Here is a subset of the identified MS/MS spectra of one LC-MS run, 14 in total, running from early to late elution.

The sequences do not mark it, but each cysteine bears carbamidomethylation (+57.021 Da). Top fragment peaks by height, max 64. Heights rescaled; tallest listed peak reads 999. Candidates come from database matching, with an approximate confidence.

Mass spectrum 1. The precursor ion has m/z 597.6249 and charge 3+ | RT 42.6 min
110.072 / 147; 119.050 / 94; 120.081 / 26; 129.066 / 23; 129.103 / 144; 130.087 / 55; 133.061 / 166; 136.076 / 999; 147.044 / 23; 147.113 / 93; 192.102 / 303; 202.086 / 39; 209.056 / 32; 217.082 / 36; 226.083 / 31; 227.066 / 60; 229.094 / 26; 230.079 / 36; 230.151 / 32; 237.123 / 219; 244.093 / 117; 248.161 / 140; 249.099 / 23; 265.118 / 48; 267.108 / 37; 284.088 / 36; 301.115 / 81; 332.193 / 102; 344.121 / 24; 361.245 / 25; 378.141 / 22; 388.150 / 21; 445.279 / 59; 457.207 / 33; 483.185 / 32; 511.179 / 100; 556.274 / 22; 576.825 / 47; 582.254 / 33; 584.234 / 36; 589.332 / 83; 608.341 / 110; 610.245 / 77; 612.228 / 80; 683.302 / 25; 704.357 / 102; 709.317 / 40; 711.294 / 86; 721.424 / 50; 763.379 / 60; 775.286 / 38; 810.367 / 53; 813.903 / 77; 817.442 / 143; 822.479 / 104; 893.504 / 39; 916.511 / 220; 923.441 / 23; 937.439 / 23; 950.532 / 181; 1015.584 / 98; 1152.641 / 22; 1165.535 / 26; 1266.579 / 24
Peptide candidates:
1. YTDEEHVVIDNNITK with an M+1 precursor (99%)
Fragment matches: imm(H) at 110.072, y1-H2O at 129.103, y1-NH3 at 130.087, imm(Y) at 136.076, y1 at 147.113, int. TD at 217.082, int. NN at 229.094, int. DN at 230.079, y2-H2O at 230.151, a2 at 237.123, y2 at 248.161, int. EH-H2O at 249.099, b2 at 265.118, int. EH at 267.108, int. DNN at 344.121, y3 at 361.245, b6++ at 388.150, int. IDNN at 457.207, int. DEEH at 511.179, y10++ at 576.825, y5 at 589.332, y6 at 704.357, y13++ at 763.379, b6 at 775.286, y14++ at 813.903, y7 at 817.442, y8 at 916.511, y9 at 1015.584, y10 at 1152.641

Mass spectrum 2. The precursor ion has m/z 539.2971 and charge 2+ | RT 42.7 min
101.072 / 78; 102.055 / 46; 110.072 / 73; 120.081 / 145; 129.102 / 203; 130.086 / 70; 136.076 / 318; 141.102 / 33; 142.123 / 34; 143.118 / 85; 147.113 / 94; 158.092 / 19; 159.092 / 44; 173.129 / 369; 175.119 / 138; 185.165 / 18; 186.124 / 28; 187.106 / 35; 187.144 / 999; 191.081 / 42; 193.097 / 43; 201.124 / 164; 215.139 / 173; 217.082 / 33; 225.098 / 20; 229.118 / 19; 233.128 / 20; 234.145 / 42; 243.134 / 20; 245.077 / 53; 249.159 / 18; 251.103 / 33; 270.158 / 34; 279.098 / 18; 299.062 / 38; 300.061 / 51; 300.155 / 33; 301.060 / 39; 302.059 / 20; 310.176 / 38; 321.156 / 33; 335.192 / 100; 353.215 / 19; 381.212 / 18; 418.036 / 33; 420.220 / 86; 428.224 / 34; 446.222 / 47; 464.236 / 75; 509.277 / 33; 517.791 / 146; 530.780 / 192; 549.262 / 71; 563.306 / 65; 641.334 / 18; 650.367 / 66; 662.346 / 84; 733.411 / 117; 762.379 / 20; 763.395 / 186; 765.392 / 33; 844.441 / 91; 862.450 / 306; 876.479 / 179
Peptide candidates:
1. TIEGLVETSK with an M+1 precursor (99%)
Fragment matches: imm(E) at 102.055, y1-H2O at 129.102, y1-NH3 at 130.086, y1 at 147.113, a2 at 187.144, b2 at 215.139, y2 at 234.145, int. IEG at 300.155, y3 at 335.192, y4-H2O at 446.222, y4 at 464.236, y5 at 563.306, y7 at 733.411, y8-H2O at 844.441, y8 at 862.450

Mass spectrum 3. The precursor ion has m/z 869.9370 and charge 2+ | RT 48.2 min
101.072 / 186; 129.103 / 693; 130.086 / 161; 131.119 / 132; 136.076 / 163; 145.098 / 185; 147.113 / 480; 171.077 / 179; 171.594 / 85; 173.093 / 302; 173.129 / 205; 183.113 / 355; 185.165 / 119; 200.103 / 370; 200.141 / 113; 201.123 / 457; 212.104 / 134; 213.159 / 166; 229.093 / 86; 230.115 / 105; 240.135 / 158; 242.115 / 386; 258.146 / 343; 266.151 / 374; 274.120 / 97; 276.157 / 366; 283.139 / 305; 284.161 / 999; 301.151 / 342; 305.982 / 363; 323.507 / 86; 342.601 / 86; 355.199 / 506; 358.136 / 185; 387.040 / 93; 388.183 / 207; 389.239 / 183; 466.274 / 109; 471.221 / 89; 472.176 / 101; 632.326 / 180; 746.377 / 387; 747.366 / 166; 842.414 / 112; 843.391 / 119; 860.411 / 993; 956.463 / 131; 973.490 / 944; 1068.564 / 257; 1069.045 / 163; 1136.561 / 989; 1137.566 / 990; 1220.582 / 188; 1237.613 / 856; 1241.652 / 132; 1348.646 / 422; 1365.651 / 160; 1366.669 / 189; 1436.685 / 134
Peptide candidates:
1. ISTAQTYLNNNEIEK with an M+1 precursor (99%)
Fragment matches: imm(Q) at 101.072, y1-H2O at 129.103, y1-NH3 at 130.086, imm(Y) at 136.076, int. TA-CO at 145.098, y1 at 147.113, int. TA at 173.093, a2 at 173.129, b2-H2O at 183.113, int. AQ at 200.103, b2 at 201.123, int. QT-H2O at 212.104, int. NN at 229.093, int. QT at 230.115, y2-H2O at 258.146, y2 at 276.157, int. TAQ-H2O at 283.139, b3-H2O at 284.161, int. TAQ at 301.151, b4-H2O at 355.199, int. NNE at 358.136, int. STAQ at 388.183, y3 at 389.239, int. NNEI at 471.221, int. NNNE at 472.176, y5 at 632.326, y6 at 746.377, b7-H2O at 747.366, y7-H2O at 842.414, y7-NH3 at 843.391, y7 at 860.411, y8-NH3 at 956.463, y8 at 973.490, y9 at 1136.561, y9 isotope at 1137.566, b11 at 1220.582, y10 at 1237.613, y11-NH3 at 1348.646, y11 at 1365.651, y12 at 1436.685

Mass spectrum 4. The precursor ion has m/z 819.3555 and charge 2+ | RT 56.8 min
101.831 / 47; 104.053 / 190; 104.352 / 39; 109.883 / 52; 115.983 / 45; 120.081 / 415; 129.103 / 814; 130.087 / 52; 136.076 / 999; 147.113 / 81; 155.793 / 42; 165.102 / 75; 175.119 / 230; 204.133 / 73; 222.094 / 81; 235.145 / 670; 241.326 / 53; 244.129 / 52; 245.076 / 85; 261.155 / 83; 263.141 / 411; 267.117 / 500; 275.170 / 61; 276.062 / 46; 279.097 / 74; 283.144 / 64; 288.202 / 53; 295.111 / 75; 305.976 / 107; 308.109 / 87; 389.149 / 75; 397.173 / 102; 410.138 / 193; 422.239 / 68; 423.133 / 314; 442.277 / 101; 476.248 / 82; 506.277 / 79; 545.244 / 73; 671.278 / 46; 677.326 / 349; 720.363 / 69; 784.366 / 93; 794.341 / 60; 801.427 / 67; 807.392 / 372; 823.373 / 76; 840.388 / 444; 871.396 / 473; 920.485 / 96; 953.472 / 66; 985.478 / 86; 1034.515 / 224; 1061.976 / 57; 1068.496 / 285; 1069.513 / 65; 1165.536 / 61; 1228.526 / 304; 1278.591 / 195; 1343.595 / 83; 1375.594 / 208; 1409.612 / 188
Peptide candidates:
1. MYDENLSYDM[Oxidation]ALR with an M+1 precursor (85%)
2. none of these (15%)
Fragment matches: imm(M) at 104.053, imm(Y) at 136.076, y1 at 175.119, a2 at 267.117, y2 at 288.202, b2 at 295.111, b3 at 410.138, y4-CH4SO at 442.277, y4 at 506.277, y6-CH4SO at 720.363, y6 at 784.366, y7 at 871.396, y8-CH4SO at 920.485, y11-CH4SO at 1278.591

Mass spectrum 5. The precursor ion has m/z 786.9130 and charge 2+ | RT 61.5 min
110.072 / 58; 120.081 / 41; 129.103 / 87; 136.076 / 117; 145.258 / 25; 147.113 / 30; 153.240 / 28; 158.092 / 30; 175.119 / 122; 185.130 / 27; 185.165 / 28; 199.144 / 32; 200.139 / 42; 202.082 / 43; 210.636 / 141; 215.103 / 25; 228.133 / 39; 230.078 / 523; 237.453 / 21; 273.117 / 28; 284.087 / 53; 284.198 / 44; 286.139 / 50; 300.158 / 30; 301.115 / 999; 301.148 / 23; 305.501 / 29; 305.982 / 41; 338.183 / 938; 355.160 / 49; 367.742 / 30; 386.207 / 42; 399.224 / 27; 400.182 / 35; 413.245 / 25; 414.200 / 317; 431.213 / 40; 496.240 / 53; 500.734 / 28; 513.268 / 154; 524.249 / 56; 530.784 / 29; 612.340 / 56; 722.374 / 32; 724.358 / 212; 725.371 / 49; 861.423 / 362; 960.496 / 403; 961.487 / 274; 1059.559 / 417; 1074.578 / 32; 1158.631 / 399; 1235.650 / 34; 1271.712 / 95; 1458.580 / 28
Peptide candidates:
1. NDAIVVVHSALDYR with an M+1 precursor (99%)
Fragment matches: imm(H) at 110.072, imm(Y) at 136.076, y1-NH3 at 158.092, y1 at 175.119, int. AI at 185.130, int. VV at 199.144, a2 at 202.082, b2 at 230.078, a3 at 273.117, b3-NH3 at 284.087, int. AIV at 284.198, int. DAI at 300.158, b3 at 301.115, y2 at 338.183, a4 at 386.207, int. DAIV at 399.224, b4 at 414.200, y7++ at 431.213, b5-NH3 at 496.240, b5 at 513.268, b6 at 612.340, y6 at 724.358, y7 at 861.423, y8 at 960.496, y9 at 1059.559, y10 at 1158.631, y11 at 1271.712

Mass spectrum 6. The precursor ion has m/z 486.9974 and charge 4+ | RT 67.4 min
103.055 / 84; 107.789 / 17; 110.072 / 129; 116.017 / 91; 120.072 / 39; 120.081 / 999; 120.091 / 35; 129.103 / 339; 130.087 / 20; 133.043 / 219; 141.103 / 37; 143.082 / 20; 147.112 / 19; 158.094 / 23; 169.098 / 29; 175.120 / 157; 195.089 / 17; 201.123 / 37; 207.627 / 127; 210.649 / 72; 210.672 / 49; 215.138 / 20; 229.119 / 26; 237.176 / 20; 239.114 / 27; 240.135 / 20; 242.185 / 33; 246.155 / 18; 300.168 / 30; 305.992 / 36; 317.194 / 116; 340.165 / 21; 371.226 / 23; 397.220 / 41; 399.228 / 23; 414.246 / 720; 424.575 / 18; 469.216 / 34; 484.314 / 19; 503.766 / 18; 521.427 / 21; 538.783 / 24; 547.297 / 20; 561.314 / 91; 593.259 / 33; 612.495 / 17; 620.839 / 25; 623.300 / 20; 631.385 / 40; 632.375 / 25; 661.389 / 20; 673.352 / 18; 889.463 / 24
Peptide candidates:
1. LKELFKDDSFCFPAAR with an M+1 precursor (99%)
Fragment matches: imm(F) at 120.081, imm(C(cam)) at 133.043, int. PA-CO at 141.103, int. AA at 143.082, y1-NH3 at 158.094, int. PA at 169.098, y1 at 175.120, y4++ at 207.627, int. PAA at 240.135, b2 at 242.185, y2 at 246.155, y3-NH3 at 300.168, y3 at 317.194, b3 at 371.226, y4-NH3 at 397.220, y4 at 414.246, y8-H2O++ at 469.216, b4 at 484.314, b9++ at 538.783, y5 at 561.314, y10++ at 593.259, b5 at 631.385

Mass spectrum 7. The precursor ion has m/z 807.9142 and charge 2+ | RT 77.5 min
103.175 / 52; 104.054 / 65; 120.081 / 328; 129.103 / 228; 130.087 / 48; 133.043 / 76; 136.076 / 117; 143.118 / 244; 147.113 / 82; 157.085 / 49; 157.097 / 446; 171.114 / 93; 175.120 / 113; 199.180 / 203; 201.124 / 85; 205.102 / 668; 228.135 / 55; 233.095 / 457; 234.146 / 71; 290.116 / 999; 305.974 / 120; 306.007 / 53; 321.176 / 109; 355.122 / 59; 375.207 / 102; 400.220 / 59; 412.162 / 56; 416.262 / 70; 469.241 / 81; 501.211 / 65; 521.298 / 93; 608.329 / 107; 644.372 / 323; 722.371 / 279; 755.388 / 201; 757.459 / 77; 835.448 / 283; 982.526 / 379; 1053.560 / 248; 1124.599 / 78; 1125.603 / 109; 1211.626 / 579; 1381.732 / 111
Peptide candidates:
1. TMGISAAFINSSLSSK with an M+1 precursor (99%)
Fragment matches: imm(M) at 104.054, imm(F) at 120.081, y1-H2O at 129.103, y1-NH3 at 130.087, int. GI-CO at 143.118, y1 at 147.113, int. GI at 171.114, int. IS at 201.124, a2 at 205.102, int. IN at 228.135, b2 at 233.095, y2 at 234.146, b3 at 290.116, y3 at 321.176, int. FIN at 375.207, y5 at 521.298, y6 at 608.329, y7 at 722.371, y8 at 835.448, y9 at 982.526, y10 at 1053.560, y11 at 1124.599, y11 isotope at 1125.603, y12 at 1211.626, y14 at 1381.732

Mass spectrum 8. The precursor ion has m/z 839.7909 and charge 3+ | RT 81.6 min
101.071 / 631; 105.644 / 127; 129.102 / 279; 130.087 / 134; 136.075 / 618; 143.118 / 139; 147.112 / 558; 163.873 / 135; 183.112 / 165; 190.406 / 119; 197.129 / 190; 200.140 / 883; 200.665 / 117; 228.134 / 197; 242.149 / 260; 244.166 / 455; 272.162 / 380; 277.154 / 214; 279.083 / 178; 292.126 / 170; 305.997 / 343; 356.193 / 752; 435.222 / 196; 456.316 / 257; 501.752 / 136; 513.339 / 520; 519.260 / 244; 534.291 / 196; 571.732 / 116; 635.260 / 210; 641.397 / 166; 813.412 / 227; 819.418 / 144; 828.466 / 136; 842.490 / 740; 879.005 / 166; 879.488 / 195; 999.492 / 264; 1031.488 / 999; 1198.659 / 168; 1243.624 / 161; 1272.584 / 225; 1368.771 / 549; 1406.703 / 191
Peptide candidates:
1. NLQYIQTTSVGIDQLPKEEVLK with an M+1 precursor (90%)
Fragment matches: imm(Q) at 101.071, y1-H2O at 129.102, y1-NH3 at 130.087, imm(Y) at 136.075, y1 at 147.112, a2 at 200.140, b2 at 228.134, b3 at 356.193, b4 at 519.260, y15++ at 828.466, y7 at 842.490, y16++ at 879.005, y10 at 1198.659, y12 at 1368.771

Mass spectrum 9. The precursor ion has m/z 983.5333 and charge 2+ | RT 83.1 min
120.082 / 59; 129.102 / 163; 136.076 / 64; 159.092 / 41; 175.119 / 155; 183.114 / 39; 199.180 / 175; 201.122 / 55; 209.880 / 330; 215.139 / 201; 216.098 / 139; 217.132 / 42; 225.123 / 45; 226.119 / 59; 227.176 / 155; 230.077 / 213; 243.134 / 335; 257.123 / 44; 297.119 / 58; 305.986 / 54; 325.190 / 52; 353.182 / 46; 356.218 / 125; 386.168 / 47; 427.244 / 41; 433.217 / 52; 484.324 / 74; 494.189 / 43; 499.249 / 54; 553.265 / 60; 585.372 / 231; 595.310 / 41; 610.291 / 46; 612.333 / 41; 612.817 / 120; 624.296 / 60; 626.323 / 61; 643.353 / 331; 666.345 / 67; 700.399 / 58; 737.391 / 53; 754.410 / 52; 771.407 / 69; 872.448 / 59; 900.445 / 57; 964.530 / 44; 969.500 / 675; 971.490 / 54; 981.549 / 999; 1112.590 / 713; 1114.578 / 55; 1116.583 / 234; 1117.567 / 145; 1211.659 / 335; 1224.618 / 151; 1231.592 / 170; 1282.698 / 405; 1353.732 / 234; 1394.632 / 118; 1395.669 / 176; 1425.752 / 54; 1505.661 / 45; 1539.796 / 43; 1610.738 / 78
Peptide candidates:
1. LIEANAAAVMPLGAPIGSNR with an M+1 precursor (99%)
Fragment matches: y1 at 175.119, a2 at 199.180, int. IE-CO at 215.139, int. IE-H2O at 225.123, int. GAP at 226.119, b2 at 227.176, int. IE at 243.134, int. ANA at 257.123, b3 at 356.218, int. EANA at 386.168, y4 at 433.217, b6-NH3 at 595.310, b6 at 612.333, y6-NH3 at 626.323, y6 at 643.353, b7-NH3 at 666.345, b8 at 754.410, y8 at 771.407, y10-NH3 at 964.530, y10 at 981.549, y11 at 1112.590, y12 at 1211.659, y13 at 1282.698, y14 at 1353.732

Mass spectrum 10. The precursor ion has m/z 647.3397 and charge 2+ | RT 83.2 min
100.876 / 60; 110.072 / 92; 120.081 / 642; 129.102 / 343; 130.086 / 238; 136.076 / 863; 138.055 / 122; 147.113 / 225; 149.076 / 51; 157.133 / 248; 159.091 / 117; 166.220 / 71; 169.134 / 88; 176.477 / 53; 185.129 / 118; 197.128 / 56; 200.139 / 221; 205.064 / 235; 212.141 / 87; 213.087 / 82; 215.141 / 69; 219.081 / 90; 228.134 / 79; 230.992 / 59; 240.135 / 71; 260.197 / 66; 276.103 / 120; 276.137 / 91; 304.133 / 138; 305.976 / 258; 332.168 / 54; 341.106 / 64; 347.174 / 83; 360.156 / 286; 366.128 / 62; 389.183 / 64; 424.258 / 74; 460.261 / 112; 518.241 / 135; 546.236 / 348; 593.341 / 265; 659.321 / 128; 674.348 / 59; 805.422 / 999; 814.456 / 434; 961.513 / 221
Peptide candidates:
1. LAM[Oxidation]GVPDFWIK with an M+1 precursor (95%)
Fragment matches: imm(F) at 120.081, y1-H2O at 129.102, y1-NH3 at 130.086, y1 at 147.113, a2 at 157.133, imm(W) at 159.091, b2 at 185.129, y2 at 260.197, int. AM[Oxidation]G at 276.103, int. M[Oxidation]GV at 304.133, b3 at 332.168, int. PDF at 360.156, b4 at 389.183, b5-CH4SO at 424.258, int. PDFW at 546.236, y4 at 593.341, int. PDFWI at 659.321, y6 at 805.422, y8 at 961.513

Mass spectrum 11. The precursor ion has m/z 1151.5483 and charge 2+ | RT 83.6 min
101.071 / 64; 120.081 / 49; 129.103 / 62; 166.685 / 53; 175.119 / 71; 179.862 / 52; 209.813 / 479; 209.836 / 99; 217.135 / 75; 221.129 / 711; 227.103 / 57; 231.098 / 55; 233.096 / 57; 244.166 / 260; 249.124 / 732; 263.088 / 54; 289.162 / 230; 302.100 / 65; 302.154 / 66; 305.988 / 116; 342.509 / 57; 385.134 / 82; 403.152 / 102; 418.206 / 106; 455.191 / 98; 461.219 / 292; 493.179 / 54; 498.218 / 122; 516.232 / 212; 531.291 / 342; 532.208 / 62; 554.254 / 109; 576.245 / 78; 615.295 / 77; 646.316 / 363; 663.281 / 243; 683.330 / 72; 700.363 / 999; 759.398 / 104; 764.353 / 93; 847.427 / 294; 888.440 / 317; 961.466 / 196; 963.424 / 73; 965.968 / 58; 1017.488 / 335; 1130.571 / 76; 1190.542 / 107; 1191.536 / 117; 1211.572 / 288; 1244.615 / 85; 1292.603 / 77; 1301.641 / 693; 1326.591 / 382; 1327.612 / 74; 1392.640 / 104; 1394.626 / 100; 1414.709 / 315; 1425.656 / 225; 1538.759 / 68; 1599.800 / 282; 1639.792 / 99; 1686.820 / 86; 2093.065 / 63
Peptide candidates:
1. TFIN[Deamidated]GETLVDSYNFPNNEVK (90%)
Fragment matches: imm(F) at 120.081, y1-H2O at 129.103, a2 at 221.129, b2 at 249.124, int. N[Deamidated]GE at 302.100, int. PNNE at 455.191, int. PNNEV at 554.254, y6-NH3 at 683.330, y6 at 700.363, b7 at 764.353, y7 at 847.427, y8 at 961.466, y10 at 1211.572, y11 at 1326.591, y12 at 1425.656, y13 at 1538.759, y14 at 1639.792

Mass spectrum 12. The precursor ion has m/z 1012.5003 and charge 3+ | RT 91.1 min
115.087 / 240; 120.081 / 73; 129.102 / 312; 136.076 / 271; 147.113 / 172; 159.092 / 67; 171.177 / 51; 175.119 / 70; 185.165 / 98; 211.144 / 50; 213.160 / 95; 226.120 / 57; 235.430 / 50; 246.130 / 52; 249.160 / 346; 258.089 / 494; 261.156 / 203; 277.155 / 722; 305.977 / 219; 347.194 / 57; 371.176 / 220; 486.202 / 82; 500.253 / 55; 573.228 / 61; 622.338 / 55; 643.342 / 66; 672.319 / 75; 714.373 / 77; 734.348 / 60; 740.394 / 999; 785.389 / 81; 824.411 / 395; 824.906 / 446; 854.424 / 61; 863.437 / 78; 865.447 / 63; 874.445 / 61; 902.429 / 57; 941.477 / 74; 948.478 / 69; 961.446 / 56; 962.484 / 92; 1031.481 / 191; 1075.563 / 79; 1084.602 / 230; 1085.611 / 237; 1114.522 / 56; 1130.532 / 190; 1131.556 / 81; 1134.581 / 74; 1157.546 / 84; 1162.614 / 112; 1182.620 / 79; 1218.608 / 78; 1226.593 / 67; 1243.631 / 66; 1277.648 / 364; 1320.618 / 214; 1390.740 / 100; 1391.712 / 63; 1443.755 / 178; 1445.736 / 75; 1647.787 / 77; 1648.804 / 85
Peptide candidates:
1. IVESNEIDM[Oxidation]VIIAGDVYDTSNPPAQAEK with an M+1 precursor (90%)
Fragment matches: y1-H2O at 129.102, imm(Y) at 136.076, y1 at 147.113, a2 at 185.165, b2 at 213.160, y3 at 347.194, y6 at 643.342, b6 at 672.319, y7 at 740.394, b7 at 785.389, y8 at 854.424, y9 at 941.477, y11 at 1157.546, y12 at 1320.618, b13 at 1443.755

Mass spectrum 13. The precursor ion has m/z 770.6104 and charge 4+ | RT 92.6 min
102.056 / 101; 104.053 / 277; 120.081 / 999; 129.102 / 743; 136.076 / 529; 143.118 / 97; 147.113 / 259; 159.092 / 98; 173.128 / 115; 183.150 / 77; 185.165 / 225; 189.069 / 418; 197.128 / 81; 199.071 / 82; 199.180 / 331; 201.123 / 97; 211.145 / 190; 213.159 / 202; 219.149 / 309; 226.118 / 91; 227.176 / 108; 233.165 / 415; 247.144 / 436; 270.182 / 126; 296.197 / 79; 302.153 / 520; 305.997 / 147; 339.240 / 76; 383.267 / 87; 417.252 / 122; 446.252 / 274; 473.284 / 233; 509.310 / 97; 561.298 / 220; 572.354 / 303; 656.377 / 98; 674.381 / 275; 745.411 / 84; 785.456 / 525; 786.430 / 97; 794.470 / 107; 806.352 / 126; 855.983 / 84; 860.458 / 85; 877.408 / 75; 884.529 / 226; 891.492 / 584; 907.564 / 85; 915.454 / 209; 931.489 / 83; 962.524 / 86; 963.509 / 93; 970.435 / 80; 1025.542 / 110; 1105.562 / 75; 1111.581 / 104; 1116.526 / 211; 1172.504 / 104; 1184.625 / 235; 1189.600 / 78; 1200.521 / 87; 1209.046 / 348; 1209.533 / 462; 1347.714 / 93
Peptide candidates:
1. MGIVFIPLKEEEDESDESDEEFYKAK with an M+2 precursor (90%)
Fragment matches: imm(E) at 102.056, imm(M) at 104.053, imm(F) at 120.081, y1-H2O at 129.102, imm(Y) at 136.076, y1 at 147.113, b2 at 189.069, y2-NH3 at 201.123, int. GIV at 270.182, b3 at 302.153, int. PLK at 339.240, int. GIVF at 417.252, y4 at 509.310, y5 at 656.377, y20+++ at 806.352, y9 at 1116.526, y20-NH3++ at 1200.521, y20++ at 1209.046

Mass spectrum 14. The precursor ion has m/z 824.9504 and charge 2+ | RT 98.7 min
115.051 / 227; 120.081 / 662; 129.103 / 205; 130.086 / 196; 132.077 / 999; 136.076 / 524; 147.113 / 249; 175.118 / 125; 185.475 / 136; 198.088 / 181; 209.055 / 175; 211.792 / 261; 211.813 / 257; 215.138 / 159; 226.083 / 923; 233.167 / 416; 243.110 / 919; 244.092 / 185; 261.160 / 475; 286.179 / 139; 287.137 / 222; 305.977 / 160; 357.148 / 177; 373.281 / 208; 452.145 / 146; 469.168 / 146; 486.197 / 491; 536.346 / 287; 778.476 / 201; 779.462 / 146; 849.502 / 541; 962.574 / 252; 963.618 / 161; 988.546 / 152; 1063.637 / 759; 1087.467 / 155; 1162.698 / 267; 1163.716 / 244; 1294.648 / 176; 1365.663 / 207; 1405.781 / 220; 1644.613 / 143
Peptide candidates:
1. NQNEVTLAIEYLIK with an M+1 precursor (99%)
Fragment matches: y1-H2O at 129.103, y1-NH3 at 130.086, imm(Y) at 136.076, y1 at 147.113, int. TL at 215.138, b2-NH3 at 226.083, b2 at 243.110, int. NE at 244.092, b3 at 357.148, y3 at 373.281, b4-NH3 at 469.168, b4 at 486.197, y4 at 536.346, y6 at 778.476, y7 at 849.502, y8 at 962.574, y9 at 1063.637, y10 at 1162.698, y12 at 1405.781

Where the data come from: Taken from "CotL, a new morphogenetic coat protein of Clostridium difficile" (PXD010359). The sample was obtained from Clostridioides difficile 630. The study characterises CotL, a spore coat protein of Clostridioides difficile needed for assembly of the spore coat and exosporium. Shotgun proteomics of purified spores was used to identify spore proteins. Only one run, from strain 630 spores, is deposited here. Protease: trypsin. The measurements used Q Exactive HF as the mass spectrometer and HCD for fragmentation.